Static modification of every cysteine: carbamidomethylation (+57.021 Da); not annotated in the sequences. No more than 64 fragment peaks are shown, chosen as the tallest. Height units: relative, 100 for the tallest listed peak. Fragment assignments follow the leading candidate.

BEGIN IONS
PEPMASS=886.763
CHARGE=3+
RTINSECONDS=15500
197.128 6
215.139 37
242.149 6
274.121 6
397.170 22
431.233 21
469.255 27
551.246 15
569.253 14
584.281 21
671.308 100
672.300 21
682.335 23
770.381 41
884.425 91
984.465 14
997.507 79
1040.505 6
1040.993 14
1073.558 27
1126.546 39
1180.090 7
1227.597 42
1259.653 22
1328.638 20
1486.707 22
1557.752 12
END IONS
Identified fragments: {"469.26": "y3", "584.28": "y4", "671.31": "y5", "770.38": "y6", "884.43": "y7", "997.51": "y8", "1126.55": "y9", "1227.60": "y10", "1328.64": "y11", "1486.71": "y13", "1557.75": "y14", "397.17": "b4-H2O", "569.25": "b6-H2O", "682.34": "b7-H2O", "215.14": "a2", "242.15": "IQ internal", "274.12": "IC internal"}
Likeliest peptide: ELDGATICIQAGTTTELNVSDFFR
Reliability: 90%
Modified residues: only the fixed ones
Formula: C114H180N30O41S
Matched intensity: 80%
Cleavages seen: 11 of 23
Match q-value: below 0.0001
Protein match: Amino-acid ABC transporter-binding protein YhdW (yhdW, Q88NB5)
Protein positions: 144-167
Measured neutral mass: 2657.267 Da

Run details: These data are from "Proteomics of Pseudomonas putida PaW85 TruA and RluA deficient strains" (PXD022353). The sample was obtained from Pseudomonas putida KT2440. Recorded for this sample: strain: PaW85 (KT2440 isogenic); material: whole cells; genotype: wild type; medium: M9 glucose + casamino acids; time: mid-log phase. Enzyme: trypsin. Instrument: LTQ Orbitrap XL.